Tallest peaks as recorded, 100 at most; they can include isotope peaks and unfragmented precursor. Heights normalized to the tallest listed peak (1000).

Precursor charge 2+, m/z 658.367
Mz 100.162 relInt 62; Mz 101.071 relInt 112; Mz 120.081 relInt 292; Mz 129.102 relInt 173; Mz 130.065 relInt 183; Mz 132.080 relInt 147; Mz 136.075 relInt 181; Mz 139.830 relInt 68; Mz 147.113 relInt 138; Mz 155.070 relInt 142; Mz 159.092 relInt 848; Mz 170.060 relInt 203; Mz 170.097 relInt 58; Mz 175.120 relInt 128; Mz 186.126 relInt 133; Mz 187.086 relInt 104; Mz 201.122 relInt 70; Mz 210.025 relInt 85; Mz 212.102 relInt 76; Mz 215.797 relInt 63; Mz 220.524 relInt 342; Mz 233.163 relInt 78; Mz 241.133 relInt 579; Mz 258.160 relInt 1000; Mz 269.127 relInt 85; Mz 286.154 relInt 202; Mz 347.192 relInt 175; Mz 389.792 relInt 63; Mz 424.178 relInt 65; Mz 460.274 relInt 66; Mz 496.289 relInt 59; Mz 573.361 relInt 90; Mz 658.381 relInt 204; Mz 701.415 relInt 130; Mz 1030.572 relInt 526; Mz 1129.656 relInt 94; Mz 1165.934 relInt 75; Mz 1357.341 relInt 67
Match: WVESIQLLAEK (confidence 99%)
Formula: C61H98N14O18
Calculated mass: 1314.7184 Da
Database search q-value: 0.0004
Observed mass: 1314.719 Da
Peaks accounted for:
Imm-Q	101.071
y1-H2O	129.102
y1	147.113
Imm-W	159.092
internal-SI	201.122
a2	258.160
b2	286.154
y3	347.192
y4	460.274
y5	573.361
y6	701.415
y9	1030.572
y10	1129.656

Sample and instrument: The peptides result from digestion with trypsin. Which instrument? Orbitrap Fusion. Where isotope peaks gave a fragment's charge, it was converted to its singly charged m/z.